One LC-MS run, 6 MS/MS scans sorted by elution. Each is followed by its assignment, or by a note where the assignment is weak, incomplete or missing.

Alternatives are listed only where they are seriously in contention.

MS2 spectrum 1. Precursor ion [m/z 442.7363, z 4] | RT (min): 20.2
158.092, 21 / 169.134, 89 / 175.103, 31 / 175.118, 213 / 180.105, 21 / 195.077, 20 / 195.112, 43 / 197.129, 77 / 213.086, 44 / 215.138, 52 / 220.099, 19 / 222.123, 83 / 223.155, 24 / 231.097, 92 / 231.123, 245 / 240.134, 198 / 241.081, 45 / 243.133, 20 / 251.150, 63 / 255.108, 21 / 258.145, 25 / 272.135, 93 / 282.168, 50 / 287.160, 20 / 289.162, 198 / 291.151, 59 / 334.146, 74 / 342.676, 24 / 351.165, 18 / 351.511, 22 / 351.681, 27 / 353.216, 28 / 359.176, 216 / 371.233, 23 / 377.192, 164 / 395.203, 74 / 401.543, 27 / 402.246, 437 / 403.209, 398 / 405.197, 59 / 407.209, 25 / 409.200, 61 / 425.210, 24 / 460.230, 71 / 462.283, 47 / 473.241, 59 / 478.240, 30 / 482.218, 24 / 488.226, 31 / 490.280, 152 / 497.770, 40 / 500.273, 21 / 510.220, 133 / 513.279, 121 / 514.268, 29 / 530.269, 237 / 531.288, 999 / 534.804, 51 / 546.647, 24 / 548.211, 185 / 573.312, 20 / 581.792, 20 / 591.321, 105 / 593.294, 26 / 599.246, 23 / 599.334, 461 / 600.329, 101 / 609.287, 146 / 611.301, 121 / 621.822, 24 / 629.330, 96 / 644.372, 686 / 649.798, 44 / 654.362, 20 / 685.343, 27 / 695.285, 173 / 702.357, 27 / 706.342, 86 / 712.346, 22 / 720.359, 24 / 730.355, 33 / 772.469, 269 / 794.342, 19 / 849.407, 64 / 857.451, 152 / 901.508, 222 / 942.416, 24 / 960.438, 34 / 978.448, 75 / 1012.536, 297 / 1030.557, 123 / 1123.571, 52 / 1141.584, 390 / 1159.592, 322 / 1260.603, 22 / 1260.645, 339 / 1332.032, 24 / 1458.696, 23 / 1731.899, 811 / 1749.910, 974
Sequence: EKHLTEEEKLEINR
Estimated confidence: very strong
Fragment annotation: y1-NH3+ 158.092, y1+ 175.118, int. LT-H2O 197.129, int. TE-H2O 213.086, int. LT 215.138, int. HL-CO 223.155, int. TE 231.097, b2-H2O+ 240.134, int. LE 243.133, int. HL 251.150, b2+ 258.145, y2-NH3+ 272.135, y2+ 289.162, b3-H2O+ 377.192, b3+ 395.203, y3+ 402.246, b7-H2O++ 425.210, b4-H2O+ 490.280, int. EEKL 500.273, y4-H2O+ 513.279, y4-NH3+ 514.268, y4+ 531.288, b5-H2O+ 591.321, y10-H2O++ 621.822, y5+ 644.372, b6-H2O+ 720.359, y6+ 772.469, b7-H2O+ 849.407, y7+ 901.508, b8-H2O+ 978.448, y8-H2O+ 1012.536, y8+ 1030.557, y9-H2O+ 1141.584, y9+ 1159.592, y10+ 1260.645

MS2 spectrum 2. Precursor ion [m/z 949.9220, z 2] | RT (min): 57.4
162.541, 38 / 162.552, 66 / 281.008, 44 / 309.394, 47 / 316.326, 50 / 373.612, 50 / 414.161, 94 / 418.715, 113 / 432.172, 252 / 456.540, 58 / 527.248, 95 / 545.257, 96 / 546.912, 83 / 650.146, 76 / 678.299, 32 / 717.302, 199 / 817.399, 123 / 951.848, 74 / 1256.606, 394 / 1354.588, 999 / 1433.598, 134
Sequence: SSDAALPSVSS(+79.97)PSSQAAEK
Estimated confidence: weak
Close rivals: SSDAALPSVS(+79.97)SPSSQAAEK, very weak; SSDAALPS(+79.97)VSSPSSQAAEK, very weak
These differ only in where the modification sits.
Fragment annotation (top candidate): b5-H2O+ 414.161, b5+ 432.172, b6-H2O+ 527.248, b6+ 545.257, y8+ 817.399, y13-H3PO4+ 1256.606, y13+ 1354.588

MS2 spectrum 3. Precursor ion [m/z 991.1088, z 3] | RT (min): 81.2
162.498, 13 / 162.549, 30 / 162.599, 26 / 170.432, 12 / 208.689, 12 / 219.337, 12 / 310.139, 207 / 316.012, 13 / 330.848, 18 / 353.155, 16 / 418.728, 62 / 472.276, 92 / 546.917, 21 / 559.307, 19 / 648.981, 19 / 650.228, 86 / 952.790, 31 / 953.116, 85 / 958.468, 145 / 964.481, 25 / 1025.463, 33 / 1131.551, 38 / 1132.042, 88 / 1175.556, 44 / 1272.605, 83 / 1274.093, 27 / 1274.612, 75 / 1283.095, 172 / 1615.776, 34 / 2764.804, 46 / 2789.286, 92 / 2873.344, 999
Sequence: TPEGSAS(+79.97)PVQGQHGATNPELENMSPLDK
Estimated confidence: very weak
Close rivals: T(+79.97)PEGSASPVQGQHGATNPELENMSPLDK, very weak; TPEGS(+79.97)ASPVQGQHGATNPELENMSPLDK, very weak
These differ only in where the modification sits.
Fragment annotation (top candidate): b3-H2O+ 310.139, y4+ 472.276, y5+ 559.307, p-H3PO4+++ 958.468, y21++ 1131.551, y10+ 1175.556, y11+ 1272.605, y15+ 1615.776

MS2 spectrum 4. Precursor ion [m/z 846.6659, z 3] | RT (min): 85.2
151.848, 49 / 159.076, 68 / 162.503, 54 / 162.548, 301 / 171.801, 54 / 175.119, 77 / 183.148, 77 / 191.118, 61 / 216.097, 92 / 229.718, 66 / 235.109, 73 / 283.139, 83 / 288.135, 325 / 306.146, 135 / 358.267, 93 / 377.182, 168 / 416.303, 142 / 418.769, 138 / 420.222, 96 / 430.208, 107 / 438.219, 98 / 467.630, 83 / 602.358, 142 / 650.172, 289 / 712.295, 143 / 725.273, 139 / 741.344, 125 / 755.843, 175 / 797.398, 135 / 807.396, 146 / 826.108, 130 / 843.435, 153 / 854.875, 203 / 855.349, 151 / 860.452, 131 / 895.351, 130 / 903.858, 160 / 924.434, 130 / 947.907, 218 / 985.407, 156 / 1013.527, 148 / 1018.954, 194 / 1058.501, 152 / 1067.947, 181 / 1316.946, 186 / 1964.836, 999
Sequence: ASFAAWS(+79.97)EHS(+79.97)DAEEEEADLKR
Estimated confidence: strong
Fragment annotation: b2+ 159.076, y1+ 175.119, b3-H2O+ 288.135, b3+ 306.146, b4+ 377.182, y3+ 416.303, b5-H2O+ 430.208, y5+ 602.358, y13-H3PO4++ 755.843, y7-NH3+ 843.435, y7+ 860.452, y15-H3PO4++ 903.858, y18-H3PO4++ 1067.947

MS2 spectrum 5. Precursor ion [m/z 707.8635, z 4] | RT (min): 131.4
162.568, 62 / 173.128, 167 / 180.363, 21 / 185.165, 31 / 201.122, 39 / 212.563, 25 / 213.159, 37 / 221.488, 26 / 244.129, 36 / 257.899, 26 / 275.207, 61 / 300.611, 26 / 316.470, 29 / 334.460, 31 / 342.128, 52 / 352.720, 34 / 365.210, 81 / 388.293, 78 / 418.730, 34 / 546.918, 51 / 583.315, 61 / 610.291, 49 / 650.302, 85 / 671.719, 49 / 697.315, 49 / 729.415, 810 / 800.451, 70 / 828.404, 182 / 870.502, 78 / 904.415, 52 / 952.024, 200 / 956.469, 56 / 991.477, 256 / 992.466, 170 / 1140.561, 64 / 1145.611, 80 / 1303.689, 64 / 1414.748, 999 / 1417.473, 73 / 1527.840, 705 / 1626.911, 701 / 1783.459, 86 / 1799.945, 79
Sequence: SLS(+79.97)TAGESLYLVLGVDKNTAPEDIKK
Estimated confidence: weak
Close rivals: SLST(+79.97)AGESLYLVLGVDKNTAPEDIKK, very weak; SLSTAGES(+79.97)LYLVLGVDKNTAPEDIKK, very weak; S(+79.97)LSTAGESLYLVLGVDKNTAPEDIKK, very weak
These differ only in where the modification sits.
Fragment annotation (top candidate): a2+ 173.128, int. LV-CO 185.165, b2+ 201.122, int. LV 213.159, int. DK 244.129, y2+ 275.207, int. PED 342.128, y6++ 365.210, y3+ 388.293, y6+ 729.415, y7+ 800.451, b9-H3PO4+ 828.404, y16++ 870.502, y17++ 952.024, b10-H3PO4+ 991.477, y13+ 1414.748, y14+ 1527.840, y15+ 1626.911

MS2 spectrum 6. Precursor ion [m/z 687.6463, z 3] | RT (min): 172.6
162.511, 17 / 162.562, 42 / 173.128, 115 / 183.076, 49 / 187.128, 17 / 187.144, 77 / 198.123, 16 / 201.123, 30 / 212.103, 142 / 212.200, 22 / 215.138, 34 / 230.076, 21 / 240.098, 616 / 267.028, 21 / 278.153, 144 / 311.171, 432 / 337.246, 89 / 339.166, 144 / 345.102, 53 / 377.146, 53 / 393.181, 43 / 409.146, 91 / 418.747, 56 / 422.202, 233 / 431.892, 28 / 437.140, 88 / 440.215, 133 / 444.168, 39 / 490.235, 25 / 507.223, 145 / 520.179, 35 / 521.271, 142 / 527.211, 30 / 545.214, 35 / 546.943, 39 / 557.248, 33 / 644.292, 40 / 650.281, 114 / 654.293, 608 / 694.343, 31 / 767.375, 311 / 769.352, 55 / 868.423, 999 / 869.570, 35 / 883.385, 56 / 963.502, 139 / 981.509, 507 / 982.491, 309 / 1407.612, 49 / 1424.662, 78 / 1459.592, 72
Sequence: (+42.01)-AS(+79.97)GVTVDDNVLTIFNDMK
Estimated confidence: very strong
Fragment annotation: int. VT-CO 173.128, b2-H3PO4+ 183.076, int. LT-CO 187.144, int. VT 201.123, int. LT 215.138, int. DN 230.076, b3-H3PO4+ 240.098, y2+ 278.153, b4-H3PO4+ 339.166, int. DDN 345.102, int. FND 377.146, y3+ 393.181, a4+ 409.146, b4+ 437.140, b5-H3PO4+ 440.215, y4+ 507.223, b5-H2O+ 520.179, y5+ 654.293, y6+ 767.375, y7+ 868.423, b9-H3PO4+ 883.385, y8-H2O+ 963.502, y8+ 981.509, y12+ 1424.662

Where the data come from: Sampled organism(s): Carassius carassius. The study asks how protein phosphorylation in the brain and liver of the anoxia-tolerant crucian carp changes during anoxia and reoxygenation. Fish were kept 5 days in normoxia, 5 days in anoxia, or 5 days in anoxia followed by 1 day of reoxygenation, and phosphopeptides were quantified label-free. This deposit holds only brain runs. Protease for the digest: trypsin. The instrument was Q Exactive.